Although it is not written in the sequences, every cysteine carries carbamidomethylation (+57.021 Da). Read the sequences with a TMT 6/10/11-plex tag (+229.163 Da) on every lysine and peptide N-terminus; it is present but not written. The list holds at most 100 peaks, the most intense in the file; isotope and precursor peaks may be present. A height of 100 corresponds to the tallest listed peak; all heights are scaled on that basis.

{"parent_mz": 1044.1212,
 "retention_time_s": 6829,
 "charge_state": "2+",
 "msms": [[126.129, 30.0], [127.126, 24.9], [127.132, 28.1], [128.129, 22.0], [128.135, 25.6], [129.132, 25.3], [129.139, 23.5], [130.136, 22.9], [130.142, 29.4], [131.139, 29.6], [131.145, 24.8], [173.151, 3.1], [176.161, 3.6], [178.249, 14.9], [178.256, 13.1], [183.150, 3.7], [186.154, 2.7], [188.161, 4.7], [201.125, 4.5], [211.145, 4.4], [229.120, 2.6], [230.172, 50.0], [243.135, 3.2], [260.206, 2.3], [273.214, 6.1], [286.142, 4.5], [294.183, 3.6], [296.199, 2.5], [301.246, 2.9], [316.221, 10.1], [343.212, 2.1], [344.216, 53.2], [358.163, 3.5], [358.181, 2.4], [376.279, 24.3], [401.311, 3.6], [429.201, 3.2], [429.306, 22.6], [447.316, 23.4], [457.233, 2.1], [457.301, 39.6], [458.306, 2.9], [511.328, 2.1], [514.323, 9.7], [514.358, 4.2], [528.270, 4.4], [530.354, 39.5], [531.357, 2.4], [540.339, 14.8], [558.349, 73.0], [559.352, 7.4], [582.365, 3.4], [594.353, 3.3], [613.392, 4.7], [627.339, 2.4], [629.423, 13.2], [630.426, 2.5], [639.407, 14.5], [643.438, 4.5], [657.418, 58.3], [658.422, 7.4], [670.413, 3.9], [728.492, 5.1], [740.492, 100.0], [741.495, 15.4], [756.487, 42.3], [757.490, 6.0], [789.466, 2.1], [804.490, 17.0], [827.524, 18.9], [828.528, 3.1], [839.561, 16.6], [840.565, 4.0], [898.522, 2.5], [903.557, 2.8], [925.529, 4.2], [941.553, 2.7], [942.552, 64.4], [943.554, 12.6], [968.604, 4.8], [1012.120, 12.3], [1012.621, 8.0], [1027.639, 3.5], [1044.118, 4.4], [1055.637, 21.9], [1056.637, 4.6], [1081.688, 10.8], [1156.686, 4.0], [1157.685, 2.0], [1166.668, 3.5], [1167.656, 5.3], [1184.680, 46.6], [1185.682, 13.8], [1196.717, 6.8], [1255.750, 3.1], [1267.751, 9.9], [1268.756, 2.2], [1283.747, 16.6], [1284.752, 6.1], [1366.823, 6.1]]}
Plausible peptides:
1. NLTVVADLEVPLM[Oxidation]AK (confident)
Calculated monoisotopic mass: 2086.2114 Da
Share of listed intensity explained: 92%
Backbone bonds with an ion: 13 of 14
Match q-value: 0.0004
Neutral mass: 2086.228 Da
Residues whose order the peaks leave open: P11-L12
Peak labels: 126.129 tag reporter, 127.126 tag reporter, 127.132 tag reporter, 128.129 tag reporter, 128.135 tag reporter, 129.132 tag reporter, 129.139 tag reporter, 130.136 tag reporter, 130.142 tag reporter, 131.139 tag reporter, 131.145 tag reporter, 183.150 PL-CO internal, 201.125 TV internal, 211.145 PL internal, 229.120 DL internal, 230.172 tag ion, 243.135 LE internal, 286.142 VAD internal, 316.221 a1, 344.216 b1, 358.163 DLE internal, 358.181 PLM[Oxidation] internal, 376.279 y1, 429.201 ADLE internal, 429.306 a2, 447.316 y2, 457.233 DLEV internal, 457.301 b2, 458.306 b2 iso1, 530.354 a3, 531.357 a3 iso1, 540.339 b3-H2O, 558.349 b3, 559.352 b3 iso1, 594.353 y3, 629.423 a4, 630.426 a4 iso1, 639.407 b4-H2O, 643.438 y4-CH4SO, 657.418 b4, 658.422 b4 iso1, 728.492 a5, 740.492 y5-CH4SO, 741.495 y5-CH4SO iso1, 756.487 b5, 757.490 b5 iso1, 804.490 y5, 827.524 b6, 828.528 b6 iso1, 839.561 y6-CH4SO, 840.565 y6-CH4SO iso1, 903.557 y6, 925.529 b7-NH3, 942.552 b7, 943.554 b7 iso1, 968.604 y7-CH4SO, 1012.120 precursor-CH4SO++, 1012.621 precursor-CH4SO++ iso1, 1027.639 a8, 1044.118 precursor++, 1055.637 b8, 1056.637 b8 iso1, 1081.688 y8-CH4SO, 1156.686 a9, 1157.685 a9 iso1, 1166.668 b9-H2O, 1167.656 b9-NH3, 1184.680 b9, 1185.682 b9 iso1, 1196.717 y9-CH4SO, 1255.750 a10, 1267.751 y10-CH4SO, 1268.756 y10-CH4SO iso1, 1283.747 b10, 1284.752 b10 iso1, 1366.823 y11-CH4SO

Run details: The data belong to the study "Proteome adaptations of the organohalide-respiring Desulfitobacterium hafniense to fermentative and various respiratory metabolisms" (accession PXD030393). Source species: Desulfitobacterium hafniense DCB-2. Experimental condition: strain: DCB-2; material: cells; extract: OFF-Gel peptide fraction; fraction: 02. Digest: trypsin. Instrument and fragmentation method: Orbitrap Fusion Lumos, HCD.